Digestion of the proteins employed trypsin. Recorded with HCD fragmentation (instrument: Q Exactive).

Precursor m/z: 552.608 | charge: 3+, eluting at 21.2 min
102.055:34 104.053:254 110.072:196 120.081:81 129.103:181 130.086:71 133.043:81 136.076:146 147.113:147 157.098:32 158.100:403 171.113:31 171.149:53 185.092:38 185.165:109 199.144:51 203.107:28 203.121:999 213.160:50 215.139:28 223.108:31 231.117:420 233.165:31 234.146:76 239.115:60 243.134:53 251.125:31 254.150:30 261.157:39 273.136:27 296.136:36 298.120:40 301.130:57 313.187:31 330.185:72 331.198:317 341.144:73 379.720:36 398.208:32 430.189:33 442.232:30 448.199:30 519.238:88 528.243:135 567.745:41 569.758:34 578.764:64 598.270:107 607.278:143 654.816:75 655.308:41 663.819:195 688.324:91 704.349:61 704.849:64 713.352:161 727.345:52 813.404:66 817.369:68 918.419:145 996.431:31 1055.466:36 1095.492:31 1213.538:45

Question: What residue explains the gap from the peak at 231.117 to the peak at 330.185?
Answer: Observed 99.068, residue mass 99.068, matched to valine (V).

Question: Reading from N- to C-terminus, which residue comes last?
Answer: Lysine (K).

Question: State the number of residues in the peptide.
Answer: A total of 16 residues.

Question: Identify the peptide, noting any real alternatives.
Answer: MVVLGTHTEGGNEPSK
Estimated probability: 99%

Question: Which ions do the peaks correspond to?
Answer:
y1: 147.113
y2: 234.146
y3: 331.198
y7: 688.324
y8: 817.369
y9: 918.419
y10(2+): 528.243
y11(2+): 578.764
y12: 1213.538
y12(2+): 607.278
y13(2+): 663.819
y14(2+): 713.352
b2: 231.117
b3: 330.185
y1-H2O: 129.103
y1-NH3: 130.086
y3-H2O: 313.187
y3-H2O(2+): 157.098
y4-H2O: 442.232
y10-H2O(2+): 519.238
y11-H2O(2+): 569.758
y12-H2O(2+): 598.270
y13-H2O(2+): 654.816
y13-NH3(2+): 655.308
y14-H2O(2+): 704.349
a2: 203.121
internal LG: 171.113
internal VV-CO: 171.149
internal PS: 185.092
internal VL-CO: 185.165
internal VV: 199.144
internal VL: 213.160
internal TH: 239.115
internal GTH: 296.136
internal NEP: 341.144
imm(E): 102.055
imm(M): 104.053
imm(H): 110.072
y14-H2O(2+) 13C: 704.849

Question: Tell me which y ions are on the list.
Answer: y1, y2, y3, y7, y8, y9, y10, y11, y12, y13 and y14.